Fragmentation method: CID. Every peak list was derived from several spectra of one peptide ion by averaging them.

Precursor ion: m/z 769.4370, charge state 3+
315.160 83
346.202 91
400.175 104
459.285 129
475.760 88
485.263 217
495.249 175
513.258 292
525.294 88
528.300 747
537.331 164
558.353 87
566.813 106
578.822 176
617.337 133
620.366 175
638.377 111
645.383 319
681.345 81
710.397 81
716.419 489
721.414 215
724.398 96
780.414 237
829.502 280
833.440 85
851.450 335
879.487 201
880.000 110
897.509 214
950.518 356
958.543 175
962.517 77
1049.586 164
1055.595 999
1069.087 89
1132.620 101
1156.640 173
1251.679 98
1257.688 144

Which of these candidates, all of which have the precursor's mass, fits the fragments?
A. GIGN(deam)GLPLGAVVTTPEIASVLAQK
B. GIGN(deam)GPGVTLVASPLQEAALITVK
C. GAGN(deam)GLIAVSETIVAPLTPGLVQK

A.

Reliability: 99%
Assignments: y3 +AQK 346.202, y4 +L 459.285, y5 +V 558.353, y6 +S 645.383, y7 +A 716.419, y8 +I 829.502, y9 +E 958.543, y10 +P 1055.595, y10++ 528.300, y11 +T 1156.640, y11++ 578.822, y12 +T 1257.688, y18++ 897.509, b5 400.175, b6 +L 513.258, b9 +PLG 780.414, b10 +A 851.450, b11 +V 950.518, b12 +V 1049.586, b14 +TT 1251.679, b6-H2O 495.249, b10-H2O 833.440, b13-H2O 1132.620, a6 485.263, PLGAVV internal 537.331